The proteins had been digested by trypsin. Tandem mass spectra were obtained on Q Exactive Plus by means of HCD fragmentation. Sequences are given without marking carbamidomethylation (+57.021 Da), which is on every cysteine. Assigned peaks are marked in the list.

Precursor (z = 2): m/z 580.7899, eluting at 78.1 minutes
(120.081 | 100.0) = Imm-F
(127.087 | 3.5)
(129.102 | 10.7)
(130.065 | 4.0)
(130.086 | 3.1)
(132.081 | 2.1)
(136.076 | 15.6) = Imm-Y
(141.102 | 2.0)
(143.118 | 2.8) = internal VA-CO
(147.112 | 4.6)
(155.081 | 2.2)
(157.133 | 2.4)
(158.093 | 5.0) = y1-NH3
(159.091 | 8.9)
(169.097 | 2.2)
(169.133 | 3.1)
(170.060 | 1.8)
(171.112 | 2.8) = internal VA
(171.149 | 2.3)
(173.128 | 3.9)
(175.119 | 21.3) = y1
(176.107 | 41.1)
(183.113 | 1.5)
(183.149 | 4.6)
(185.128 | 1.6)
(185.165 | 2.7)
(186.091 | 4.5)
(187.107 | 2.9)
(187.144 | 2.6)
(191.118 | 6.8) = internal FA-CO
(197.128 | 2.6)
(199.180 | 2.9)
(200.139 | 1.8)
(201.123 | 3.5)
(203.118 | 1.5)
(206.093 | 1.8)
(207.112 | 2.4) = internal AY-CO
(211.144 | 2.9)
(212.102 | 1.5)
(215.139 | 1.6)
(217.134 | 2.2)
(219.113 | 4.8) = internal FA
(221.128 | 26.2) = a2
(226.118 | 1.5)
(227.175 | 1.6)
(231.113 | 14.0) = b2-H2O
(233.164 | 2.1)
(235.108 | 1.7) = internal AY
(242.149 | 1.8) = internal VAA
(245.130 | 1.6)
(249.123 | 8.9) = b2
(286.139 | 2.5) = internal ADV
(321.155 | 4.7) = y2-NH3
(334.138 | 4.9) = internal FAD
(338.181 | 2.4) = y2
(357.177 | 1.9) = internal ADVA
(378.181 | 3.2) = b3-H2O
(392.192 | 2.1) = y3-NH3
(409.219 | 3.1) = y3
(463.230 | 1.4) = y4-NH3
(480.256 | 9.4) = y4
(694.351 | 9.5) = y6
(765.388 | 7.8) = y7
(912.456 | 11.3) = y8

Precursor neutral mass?
1159.565 Da [(m/z − 1.00728) × 2].

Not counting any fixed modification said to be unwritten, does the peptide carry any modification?
The answer is no.

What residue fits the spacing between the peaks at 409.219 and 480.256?
For a gap of 71.037, the match is alanine (A), with residue mass 71.037.

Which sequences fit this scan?
FTFADVAAYR
Confidence in the match: very high

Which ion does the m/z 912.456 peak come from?
m/z 912.456 corresponds to y8, i.e. the last 8 residues (FADVAAYR), charge 1+.

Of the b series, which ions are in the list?
b2.